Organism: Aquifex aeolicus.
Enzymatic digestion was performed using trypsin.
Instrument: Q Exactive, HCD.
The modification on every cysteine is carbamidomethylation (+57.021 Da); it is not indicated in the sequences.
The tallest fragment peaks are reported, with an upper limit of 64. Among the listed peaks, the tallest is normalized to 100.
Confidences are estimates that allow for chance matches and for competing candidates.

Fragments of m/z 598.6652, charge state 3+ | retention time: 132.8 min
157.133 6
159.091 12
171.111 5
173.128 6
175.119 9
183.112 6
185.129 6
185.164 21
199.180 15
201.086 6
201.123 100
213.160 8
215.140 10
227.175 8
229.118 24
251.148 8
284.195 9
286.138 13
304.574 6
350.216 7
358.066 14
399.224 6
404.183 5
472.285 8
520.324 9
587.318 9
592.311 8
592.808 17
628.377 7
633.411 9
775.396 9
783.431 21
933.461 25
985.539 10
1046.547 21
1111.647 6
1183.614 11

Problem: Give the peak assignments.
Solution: 171.111 internal IG, 175.119 y1, 185.164 internal IV-CO, 199.180 internal LI-CO, 201.123 a2, 213.160 internal IV, 227.175 internal LI, 229.118 b2, 251.148 internal HL, 284.195 internal IGL, 286.138 b3, 350.216 internal IVH, 399.224 b4, 472.285 y4, 587.318 y5, 592.311 y11^2, 775.396 y7, 783.431 y15^2, 933.461 y9, 1046.547 y10, 1183.614 y11

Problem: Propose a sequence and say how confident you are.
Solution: DIGLIVHLSASTDLSPR, secure

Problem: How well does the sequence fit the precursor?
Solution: theoretical_mz=598.6634; error=+3.0 ppm.

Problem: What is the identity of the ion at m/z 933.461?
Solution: m/z 933.461: y9, the last 9 residues (SASTDLSPR), charge 1+.

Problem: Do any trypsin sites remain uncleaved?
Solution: None present.

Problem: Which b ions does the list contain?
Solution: b2, b3 and b4.